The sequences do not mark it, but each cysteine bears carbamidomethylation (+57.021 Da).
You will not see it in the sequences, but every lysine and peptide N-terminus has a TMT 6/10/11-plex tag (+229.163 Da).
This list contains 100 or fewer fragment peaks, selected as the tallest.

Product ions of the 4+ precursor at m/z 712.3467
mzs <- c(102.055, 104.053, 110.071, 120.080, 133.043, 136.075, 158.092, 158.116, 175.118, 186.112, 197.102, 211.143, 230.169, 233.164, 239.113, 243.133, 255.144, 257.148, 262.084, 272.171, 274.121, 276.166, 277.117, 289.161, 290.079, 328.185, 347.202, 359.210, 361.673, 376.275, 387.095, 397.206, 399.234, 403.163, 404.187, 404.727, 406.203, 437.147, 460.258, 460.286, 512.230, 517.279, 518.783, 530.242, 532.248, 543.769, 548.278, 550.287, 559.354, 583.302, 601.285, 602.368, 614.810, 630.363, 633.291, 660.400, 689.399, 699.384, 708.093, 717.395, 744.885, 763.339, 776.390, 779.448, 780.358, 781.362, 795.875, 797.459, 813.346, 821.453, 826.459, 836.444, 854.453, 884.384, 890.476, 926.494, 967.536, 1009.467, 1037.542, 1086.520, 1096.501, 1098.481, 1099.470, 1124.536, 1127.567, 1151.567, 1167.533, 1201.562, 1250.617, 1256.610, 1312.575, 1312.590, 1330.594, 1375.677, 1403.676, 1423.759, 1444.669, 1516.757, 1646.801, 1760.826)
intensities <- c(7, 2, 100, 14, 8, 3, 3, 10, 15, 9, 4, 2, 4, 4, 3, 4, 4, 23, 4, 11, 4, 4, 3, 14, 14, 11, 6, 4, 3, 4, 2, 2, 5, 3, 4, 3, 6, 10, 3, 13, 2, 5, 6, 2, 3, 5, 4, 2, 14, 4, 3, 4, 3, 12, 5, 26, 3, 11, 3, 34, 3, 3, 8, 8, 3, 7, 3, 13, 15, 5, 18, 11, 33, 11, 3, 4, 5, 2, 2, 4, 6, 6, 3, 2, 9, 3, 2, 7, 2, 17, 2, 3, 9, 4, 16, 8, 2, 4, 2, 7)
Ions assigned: 175.118: y1; 276.166: y2; 347.202: y3; 460.286: y4; 559.354: y5; 660.400: y6; 797.459: y7; 399.234: y7 2+; 926.494: y8; 543.769: y9 2+; 1201.562: y10; 601.285: y10 2+; 1330.594: y11; 795.875: y13 2+; 359.210: b1; 460.258: b2; 517.279: b3; 630.363: b4; 717.395: b5; 854.453: b6; 967.536: b7; 1127.567: b8; 1256.610: b9; 1403.676: b10; 1516.757: b11; 1760.826: b13; 763.339: b17 3+; 158.092: y1-NH3; 779.448: y7-H2O; 1312.590: y11-H2O; 699.384: b5-H2O; 836.444: b6-H2O; 602.368: a4; 689.399: a5; 826.459: a6; 1375.677: a10; 708.093: precursor-NH3 4+; 239.113: internal-HT; 243.133: internal-IE; 262.084: internal-CE-CO; 274.121: internal-LC; 277.117: internal-EF; 290.079: internal-CE; 403.163: internal-LCE; 437.147: internal-CEF; 102.055: imm(E); 110.071: imm(H); 120.080: imm(F); 133.043: imm(C(cam)); 230.169: cleaved tag
Ranking: {"ETGLSHLCEFIEDCEHTVLATR": "99%"}
Modified residues: only the fixed ones; Formula: C118[13C]4H193N32[15N]O41S2; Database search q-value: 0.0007; Precursor neutral mass: 2845.358 Da

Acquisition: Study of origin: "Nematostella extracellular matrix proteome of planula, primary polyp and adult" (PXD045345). Origin (species): Nematostella vectensis. Conditions of this sample: material: decellularized mesoglea (extracellular matrix). The protease used was trypsin. The instrument in this experiment was Q Exactive.